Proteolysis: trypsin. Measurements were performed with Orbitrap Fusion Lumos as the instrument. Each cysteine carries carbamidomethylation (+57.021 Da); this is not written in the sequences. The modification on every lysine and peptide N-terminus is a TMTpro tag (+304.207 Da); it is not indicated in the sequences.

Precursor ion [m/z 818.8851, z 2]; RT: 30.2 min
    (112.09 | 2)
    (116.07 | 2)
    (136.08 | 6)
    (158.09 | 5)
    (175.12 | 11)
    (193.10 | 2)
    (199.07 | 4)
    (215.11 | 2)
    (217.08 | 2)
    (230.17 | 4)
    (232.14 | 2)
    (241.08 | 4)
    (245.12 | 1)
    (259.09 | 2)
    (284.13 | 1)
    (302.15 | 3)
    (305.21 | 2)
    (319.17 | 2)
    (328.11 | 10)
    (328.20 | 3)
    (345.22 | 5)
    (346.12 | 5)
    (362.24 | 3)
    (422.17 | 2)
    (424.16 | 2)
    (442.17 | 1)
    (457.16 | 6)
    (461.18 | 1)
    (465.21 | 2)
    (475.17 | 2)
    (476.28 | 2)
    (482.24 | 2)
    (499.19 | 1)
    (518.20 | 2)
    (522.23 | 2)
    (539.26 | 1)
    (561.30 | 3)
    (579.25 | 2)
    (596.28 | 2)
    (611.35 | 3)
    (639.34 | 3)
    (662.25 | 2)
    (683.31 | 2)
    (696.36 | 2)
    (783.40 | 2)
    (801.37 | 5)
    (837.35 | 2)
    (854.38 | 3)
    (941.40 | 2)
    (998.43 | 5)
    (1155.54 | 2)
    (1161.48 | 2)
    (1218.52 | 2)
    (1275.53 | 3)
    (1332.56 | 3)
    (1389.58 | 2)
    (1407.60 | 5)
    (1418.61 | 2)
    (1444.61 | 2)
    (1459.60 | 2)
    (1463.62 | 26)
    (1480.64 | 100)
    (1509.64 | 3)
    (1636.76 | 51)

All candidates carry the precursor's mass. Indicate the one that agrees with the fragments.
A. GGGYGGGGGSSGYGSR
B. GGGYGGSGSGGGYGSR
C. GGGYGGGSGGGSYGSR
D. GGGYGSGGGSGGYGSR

The answer is D.

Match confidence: confident, 99%
Fragment annotation: 112.09 is imm(R-NH3), 136.08 is imm(Y), 158.09 is y(1)-NH3, 175.12 is y(1), 245.12 is y(2)-NH3, 302.15 is y(3)-NH3, 305.21 is intact tag, 319.17 is y(3), 362.24 is b(1), 465.21 is y(4)-NH3, 476.28 is b(3), 482.24 is y(4), 522.23 is y(5)-NH3, 539.26 is y(5), 579.25 is y(6)-NH3, 596.28 is y(6), 611.35 is a(4), 639.34 is b(4), 683.31 is y(7), 696.36 is b(5), 783.40 is b(6), 837.35 is y(10)-NH3, 854.38 is y(10), 941.40 is y(11), 998.43 is y(12), 1155.54 is b(12), 1161.48 is y(13), 1218.52 is y(14), 1275.53 is y(15), 1636.76 is precursor